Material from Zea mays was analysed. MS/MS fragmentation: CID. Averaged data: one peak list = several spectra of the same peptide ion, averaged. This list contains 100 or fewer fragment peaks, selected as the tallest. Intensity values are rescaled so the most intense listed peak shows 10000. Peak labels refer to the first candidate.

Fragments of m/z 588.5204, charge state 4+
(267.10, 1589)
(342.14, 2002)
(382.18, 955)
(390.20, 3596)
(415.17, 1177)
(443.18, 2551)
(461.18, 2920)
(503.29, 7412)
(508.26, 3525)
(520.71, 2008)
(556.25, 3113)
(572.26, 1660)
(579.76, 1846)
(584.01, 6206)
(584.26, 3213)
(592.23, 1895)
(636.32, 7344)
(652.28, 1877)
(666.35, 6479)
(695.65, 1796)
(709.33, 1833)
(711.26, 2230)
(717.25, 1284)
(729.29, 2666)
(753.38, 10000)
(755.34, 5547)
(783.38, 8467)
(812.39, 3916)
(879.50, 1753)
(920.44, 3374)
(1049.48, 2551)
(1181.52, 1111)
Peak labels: {"508.26": "y3 +WFR", "636.32": "y4 +Q", "783.38": "y5 +F", "920.44": "y6 +H", "1049.48": "y7 +E", "755.34": "y11++", "695.65": "y16+++", "556.25": "y17++++ +H", "267.10": "b2 +EH", "461.18": "b4 +GH", "592.23": "b5 +M", "729.29": "b6 +H", "443.18": "b4-H2O", "711.26": "b6-H2O", "520.71": "b9-H2O++", "584.01": "precursor-H2O++++", "584.26": "precursor-NH3++++", "382.18": "int MHL"}
Matches: {"EHGHMHLSEIMEHFQWFR": 0.99}
Molecular formula: C106H147N31O27S2; Monoisotopic mass: 2350.0524 Da; Stretches of unproven order: G3-H4, S8-M11, W16-R18